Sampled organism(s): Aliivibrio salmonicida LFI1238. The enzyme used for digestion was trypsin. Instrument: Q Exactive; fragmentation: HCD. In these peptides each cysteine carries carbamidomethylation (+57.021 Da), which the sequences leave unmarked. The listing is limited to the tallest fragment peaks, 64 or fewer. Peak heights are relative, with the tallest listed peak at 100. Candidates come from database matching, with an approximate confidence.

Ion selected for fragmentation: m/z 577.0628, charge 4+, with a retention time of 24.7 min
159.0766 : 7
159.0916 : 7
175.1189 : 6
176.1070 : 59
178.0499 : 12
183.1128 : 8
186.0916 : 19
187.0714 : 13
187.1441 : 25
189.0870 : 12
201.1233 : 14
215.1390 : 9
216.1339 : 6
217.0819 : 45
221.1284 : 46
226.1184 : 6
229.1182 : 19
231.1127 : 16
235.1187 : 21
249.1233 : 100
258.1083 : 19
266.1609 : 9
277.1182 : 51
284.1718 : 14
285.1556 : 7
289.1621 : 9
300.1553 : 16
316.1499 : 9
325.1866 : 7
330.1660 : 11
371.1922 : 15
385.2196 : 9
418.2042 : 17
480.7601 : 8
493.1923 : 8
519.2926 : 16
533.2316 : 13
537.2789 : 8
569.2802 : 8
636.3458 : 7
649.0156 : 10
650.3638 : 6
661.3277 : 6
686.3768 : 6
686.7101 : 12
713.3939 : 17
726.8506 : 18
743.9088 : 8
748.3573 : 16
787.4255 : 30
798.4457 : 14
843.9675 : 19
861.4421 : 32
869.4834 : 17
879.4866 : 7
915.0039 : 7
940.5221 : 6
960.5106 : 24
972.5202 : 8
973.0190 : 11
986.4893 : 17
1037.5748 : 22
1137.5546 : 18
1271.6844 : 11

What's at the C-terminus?
The residue is lysine (K).

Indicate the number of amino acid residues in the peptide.
It contains 23 residues.

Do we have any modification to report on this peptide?
No, nothing to report.

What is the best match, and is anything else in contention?
#1 FTLDAALSSKPHPAGVGSALTHK, almost certain

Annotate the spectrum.
a2 = 221.1284 | internal-PAG = 226.1184 | b2-H2O = 231.1127 | b2 = 249.1233 | internal-DAA = 258.1083 | y2-H2O = 266.1609 | y2 = 284.1718 | internal-AGVG = 285.1556 | internal-LDA = 300.1553 | internal-PAGV = 325.1866 | internal-TLD = 330.1660 | internal-LDAA = 371.1922 | y3 = 385.2196 | y11^2 = 519.2926 | y13^2 = 636.3458 | y21^3 = 686.3768 | y21^3 13C = 686.7101 | y7 = 713.3939 | y15^2 = 743.9088 | y16^2 = 787.4255 | y17^2 = 843.9675 | y9 = 869.4834 | y18^2 = 879.4866 | y19^2 = 915.0039 | y10 = 940.5221 | y20^2 = 972.5202 | y20^2 13C = 973.0190 | y11 = 1037.5748 | y13 = 1271.6844

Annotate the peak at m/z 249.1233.
The signal at m/z 249.1233 corresponds to b2, namely the first 2 residues (FT), charge 1+.

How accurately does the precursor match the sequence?
The mass error is -0.2 ppm, as the calculated m/z is 577.0629.

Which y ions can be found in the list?
y2, y3, y7, y9, y10, y11, y13, y15, y16, y17, y18, y19, y20 and y21.